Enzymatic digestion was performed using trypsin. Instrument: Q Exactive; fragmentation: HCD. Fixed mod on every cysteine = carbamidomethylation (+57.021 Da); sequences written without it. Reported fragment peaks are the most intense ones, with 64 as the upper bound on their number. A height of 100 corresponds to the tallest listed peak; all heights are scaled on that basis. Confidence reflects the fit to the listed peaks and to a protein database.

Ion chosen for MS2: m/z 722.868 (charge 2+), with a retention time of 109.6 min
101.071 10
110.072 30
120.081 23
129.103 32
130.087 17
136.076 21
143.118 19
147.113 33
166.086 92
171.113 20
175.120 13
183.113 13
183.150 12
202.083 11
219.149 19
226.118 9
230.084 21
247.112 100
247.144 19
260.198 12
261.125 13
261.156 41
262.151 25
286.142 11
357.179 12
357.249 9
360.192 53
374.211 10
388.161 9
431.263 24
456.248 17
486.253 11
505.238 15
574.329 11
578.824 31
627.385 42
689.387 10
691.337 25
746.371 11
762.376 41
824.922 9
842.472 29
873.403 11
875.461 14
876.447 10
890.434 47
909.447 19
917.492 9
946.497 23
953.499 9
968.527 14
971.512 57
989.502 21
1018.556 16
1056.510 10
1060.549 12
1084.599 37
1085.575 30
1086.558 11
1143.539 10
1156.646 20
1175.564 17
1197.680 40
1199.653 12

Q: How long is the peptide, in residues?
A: It contains 15 residues.

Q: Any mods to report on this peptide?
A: No.

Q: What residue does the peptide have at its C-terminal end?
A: R, that is, arginine.

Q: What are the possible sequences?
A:
- GLVDAVQASVGADSR (0.90)

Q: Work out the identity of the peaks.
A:
- Q immonium, 101.071
- a2, 143.118
- b2, 171.113
- y1, 175.120
- y2, 262.151
- int. VDA, 286.142
- b5, 456.248
- y10-H2O++, 486.253
- y5, 505.238
- y7, 691.337
- y8, 762.376
- y9-NH3, 873.403
- y9, 890.434
- y10, 989.502
- y11, 1060.549
- y12, 1175.564

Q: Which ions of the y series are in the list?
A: y1, y2, y5, y7, y8, y9, y10, y11 and y12.

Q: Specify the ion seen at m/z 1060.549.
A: m/z: 1060.549 | Ion: y11 | Description: the last 11 residues (AVQASVGADSR), charge 1+

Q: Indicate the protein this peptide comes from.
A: Anamorsin (CIAPIN1, Q5ZJA2, Gallus gallus), residues 27 to 41.

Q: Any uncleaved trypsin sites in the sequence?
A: Zero missed sites.